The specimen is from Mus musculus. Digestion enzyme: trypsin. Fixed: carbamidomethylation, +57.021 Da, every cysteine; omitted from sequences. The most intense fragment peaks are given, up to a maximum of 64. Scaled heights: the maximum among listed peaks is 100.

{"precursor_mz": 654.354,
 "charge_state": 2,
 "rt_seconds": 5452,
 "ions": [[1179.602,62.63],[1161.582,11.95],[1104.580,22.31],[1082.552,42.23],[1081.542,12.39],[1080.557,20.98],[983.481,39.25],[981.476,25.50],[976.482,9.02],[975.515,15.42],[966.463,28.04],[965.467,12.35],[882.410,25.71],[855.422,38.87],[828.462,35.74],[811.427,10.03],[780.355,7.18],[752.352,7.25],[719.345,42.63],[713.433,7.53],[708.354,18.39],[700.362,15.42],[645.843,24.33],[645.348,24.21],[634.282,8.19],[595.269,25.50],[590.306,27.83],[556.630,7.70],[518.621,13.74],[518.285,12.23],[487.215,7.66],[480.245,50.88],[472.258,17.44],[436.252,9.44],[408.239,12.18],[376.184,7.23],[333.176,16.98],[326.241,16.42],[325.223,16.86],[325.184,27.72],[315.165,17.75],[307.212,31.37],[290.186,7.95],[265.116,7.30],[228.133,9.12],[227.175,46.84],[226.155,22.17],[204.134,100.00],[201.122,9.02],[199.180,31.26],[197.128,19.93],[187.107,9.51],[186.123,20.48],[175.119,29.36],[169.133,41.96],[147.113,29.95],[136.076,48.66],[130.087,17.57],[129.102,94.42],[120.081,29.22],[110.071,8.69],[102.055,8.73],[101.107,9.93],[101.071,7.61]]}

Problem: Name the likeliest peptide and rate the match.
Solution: KPVQFLDFEGK
Certainty: 99%
Other contenders: none close

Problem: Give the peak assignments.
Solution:
ion	m/z
y(1)	147.113
y(2)	204.134
y(3)	333.176
y(4)	480.245
y(5)	595.269
y(6)	708.354
y(7)	855.422
y(8)	983.481
y(9)	1082.552
y(10)	1179.602
y(10)^2	590.306
b(2)	226.155
b(3)	325.223
b(6)	713.433
b(7)	828.462
b(9)	1104.580
b(10)	1161.582
y(1)-18	129.102
y(1)-17	130.087
y(2)-18	186.123
y(2)-17	187.107
y(3)-18	315.165
y(8)-18	965.467
y(8)-17	966.463
b(3)-18	307.212
b(4)-17	436.252
b(7)-17	811.427
a(1)	101.107
precursor-18^2	645.348
precursor-17^2	645.843
internal PV-28	169.133
internal PV	197.128
internal VQ	228.133
internal PVQ	325.184
internal FLD	376.184
internal PVQF	472.258
internal PVQFLD	700.362
immonium Q	101.071
immonium E	102.055
immonium F	120.081

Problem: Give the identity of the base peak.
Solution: The peak at m/z 204.134 is y(2): the last 2 residues (GK), charge 1+.

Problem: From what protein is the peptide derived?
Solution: Sodium-coupled neutral amino acid transporter 5 (Slc38a5, Q3U1J0), residues 47 to 57.

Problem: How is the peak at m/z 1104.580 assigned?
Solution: For m/z 1104.580, the assignment is b(9): the first 9 residues (KPVQFLDFE), charge 1+.